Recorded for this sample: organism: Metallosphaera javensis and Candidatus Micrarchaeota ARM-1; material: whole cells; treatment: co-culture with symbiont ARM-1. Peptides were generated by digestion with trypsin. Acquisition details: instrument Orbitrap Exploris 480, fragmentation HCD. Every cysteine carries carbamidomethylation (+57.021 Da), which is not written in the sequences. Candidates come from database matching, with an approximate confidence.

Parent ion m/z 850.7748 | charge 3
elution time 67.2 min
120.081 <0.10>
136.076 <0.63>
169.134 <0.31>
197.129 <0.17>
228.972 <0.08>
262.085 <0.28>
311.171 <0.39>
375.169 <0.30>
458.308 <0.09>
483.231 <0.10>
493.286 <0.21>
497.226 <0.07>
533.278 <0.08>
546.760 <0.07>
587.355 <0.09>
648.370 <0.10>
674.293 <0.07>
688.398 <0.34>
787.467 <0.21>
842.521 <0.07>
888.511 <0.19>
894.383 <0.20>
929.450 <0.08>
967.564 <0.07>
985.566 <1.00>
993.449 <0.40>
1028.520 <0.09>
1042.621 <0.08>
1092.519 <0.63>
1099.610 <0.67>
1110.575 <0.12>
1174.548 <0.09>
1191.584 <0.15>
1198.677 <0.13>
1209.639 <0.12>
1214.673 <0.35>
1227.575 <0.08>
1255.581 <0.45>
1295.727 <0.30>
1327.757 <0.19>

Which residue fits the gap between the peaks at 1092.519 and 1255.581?
Peak-to-peak difference 163.062; matches tyrosine (Y), residue mass 163.063.

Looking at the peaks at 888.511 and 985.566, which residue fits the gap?
It works out to 97.055, which fits proline (P) (residue mass 97.053).

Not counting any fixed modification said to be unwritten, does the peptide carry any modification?
Yes. Reportable: oxidation on M3.

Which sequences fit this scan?
* FLM(+15.99)EHGYVVYPVNPTVTEILGR	very strong, 99%

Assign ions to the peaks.
458.308: y_4+; 587.355: y_5+; 688.398: y_6+; 787.467: y_7+; 888.511: y_8+; 985.566: y_9+; 493.286: y_9++; 1099.610: y_10+; 1198.677: y_11+; 1295.727: y_12+; 648.370: y_12++; 674.293: b_5+; 894.383: b_7+; 993.449: b_8+; 497.226: b_8++; 1092.519: b_9+; 546.760: b_9++; 1255.581: b_10+; 967.564: y_9-H2O+; 929.450: b_8-CH4SO+; 1028.520: b_9-CH4SO+; 1191.584: b_10-CH4SO+; 169.134: PV-CO internal; 197.129: PV internal; 311.171: PVN internal; 120.081: immonium F; 136.076: immonium Y